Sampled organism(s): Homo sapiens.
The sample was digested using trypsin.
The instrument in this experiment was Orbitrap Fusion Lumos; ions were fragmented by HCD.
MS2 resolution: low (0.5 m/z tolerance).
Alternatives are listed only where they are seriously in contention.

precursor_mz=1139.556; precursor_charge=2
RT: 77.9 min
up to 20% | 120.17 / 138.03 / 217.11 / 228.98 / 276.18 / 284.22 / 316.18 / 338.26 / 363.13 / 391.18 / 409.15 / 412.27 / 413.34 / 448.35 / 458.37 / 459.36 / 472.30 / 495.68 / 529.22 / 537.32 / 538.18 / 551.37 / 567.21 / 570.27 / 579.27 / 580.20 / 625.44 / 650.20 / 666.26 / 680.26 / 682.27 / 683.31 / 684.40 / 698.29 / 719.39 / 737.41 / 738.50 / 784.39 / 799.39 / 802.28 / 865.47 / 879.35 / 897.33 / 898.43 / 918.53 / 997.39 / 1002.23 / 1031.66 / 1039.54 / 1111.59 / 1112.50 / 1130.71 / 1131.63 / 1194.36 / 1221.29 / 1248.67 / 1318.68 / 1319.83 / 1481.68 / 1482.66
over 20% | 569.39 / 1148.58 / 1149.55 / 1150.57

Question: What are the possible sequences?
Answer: AFCSFQIYAVPWQGTMTLSK
Est. probability: 99%

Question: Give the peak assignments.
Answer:
imm. F: 120.17
y2-NH3: 217.11
b4-H2O: 391.18
b4: 409.15
y4: 448.35
b5-H2O: 538.18
y5: 579.27
b6-H2O: 666.26
y6: 680.26
b6: 684.40
y7-H2O: 719.39
y7: 737.41
y8: 865.47
b9: 1031.66
b10-H2O: 1112.50
precursor-H2O(2+): 1130.71
y10: 1148.58
y10 isotope: 1149.55
y12: 1318.68
y12 isotope: 1319.83
y13: 1481.68

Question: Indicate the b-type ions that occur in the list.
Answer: b4, b6 and b9.

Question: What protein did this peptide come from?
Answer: Cystatin-C (CST3, P01034), residues 121 to 140.

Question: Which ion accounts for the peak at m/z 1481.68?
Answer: That's y13 at m/z 1481.68, in other words the last 13 residues (YAVPWQGTMTLSK), charge 1+.